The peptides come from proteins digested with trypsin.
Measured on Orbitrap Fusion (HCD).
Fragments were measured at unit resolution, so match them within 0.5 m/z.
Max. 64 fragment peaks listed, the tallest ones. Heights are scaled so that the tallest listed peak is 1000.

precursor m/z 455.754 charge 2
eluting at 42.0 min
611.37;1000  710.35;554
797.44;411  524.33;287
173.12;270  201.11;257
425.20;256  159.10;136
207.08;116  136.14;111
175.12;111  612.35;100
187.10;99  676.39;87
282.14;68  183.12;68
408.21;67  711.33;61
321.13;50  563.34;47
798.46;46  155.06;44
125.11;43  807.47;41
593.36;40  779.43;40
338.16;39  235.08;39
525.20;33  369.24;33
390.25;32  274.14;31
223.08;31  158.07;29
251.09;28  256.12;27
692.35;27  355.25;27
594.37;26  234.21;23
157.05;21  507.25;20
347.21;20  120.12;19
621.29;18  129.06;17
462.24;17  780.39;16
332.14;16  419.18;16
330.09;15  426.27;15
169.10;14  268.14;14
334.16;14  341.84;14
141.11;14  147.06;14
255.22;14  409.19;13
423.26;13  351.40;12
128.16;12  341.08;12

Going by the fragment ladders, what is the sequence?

The precursor appears at m/z 455.754 with charge 2+; its neutral mass is 909.493 Da.

The y series is read from the C-terminus and starts from water plus a proton (19.018):
y1 175.12: +156.10 = R
y2 338.16: +163.04 = Y
y3 425.20: +87.04 = S
y4 524.33: +99.13 = V
y5 611.37: +87.04 = S
y6 710.35: +98.98 = V
y7 797.44: +87.09 = S
Taking the last y ion from MH+ leaves 113.06 = L/I

For the matched peptide, LSVSVSYR, the calculated mass is 909.492 Da. Note that the steps do not separate L from I.

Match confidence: 99%
Matched peaks: y1 (175.12), y2 (338.16), y3 (425.20), y4 (524.33), y5 (611.37), y6 (710.35), y7 (797.44), b2 (201.11), y1-H2O (157.05), y1-NH3 (158.07), y2-NH3 (321.13), y3-NH3 (408.21), y4-NH3 (507.25), y5-H2O (593.36), y6-H2O (692.35), y7-H2O (779.43), b2-H2O (183.12), b3-H2O (282.14), b4-H2O (369.24), a2 (173.12), imm(Y) (136.14), y3-NH3 13C (409.19), y3 13C (426.27), y4 13C (525.20), y5 13C (612.35), y6 13C (711.33), y7 13C (798.46)